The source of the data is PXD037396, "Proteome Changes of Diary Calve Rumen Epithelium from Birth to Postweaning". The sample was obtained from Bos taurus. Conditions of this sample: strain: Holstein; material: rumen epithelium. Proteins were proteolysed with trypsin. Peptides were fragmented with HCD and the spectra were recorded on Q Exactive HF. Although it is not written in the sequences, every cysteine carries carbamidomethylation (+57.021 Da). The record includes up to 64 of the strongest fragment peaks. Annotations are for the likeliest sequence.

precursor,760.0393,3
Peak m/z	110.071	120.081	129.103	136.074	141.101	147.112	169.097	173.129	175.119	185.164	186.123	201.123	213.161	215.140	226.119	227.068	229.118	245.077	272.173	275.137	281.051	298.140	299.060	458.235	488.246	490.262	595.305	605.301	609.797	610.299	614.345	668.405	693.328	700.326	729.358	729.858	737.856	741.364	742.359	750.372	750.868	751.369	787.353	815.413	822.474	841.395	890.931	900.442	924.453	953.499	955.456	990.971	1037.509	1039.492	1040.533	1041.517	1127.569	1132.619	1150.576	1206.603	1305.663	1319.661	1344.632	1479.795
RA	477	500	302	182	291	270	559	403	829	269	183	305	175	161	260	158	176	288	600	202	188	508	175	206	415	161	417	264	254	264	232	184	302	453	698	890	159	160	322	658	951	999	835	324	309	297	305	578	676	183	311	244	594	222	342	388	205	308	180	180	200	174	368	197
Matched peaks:
m/z 787.353: y7
m/z 175.119: y1
m/z 272.173: y2
m/z 1037.509: y9
m/z 900.442: y8
m/z 298.140: int(PAE)
m/z 110.071: imm H
m/z 700.326: y6
m/z 488.246: y4
m/z 173.129: a2
m/z 955.456: y16 2+
m/z 201.123: b2
m/z 890.931: y15 2+
m/z 841.395: y14 2+
m/z 990.971: y17 2+
m/z 1039.492: y18 2+
m/z 1150.576: y10
Peptide call: LSPAEVCLEELHLSPDSEPR
Estimated confidence: 99%
Modifications: only the fixed ones | Elemental formula: C97H156N26O35S | Precursor mass error: +0.6 ppm | Share of listed intensity explained: 33% | Bond coverage: 13 of 19 | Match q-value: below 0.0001 | Observed mass: 2277.096 Da | Order not fixed by the main ion series: L1-S2, C7-E10, P15-D16, S17-E18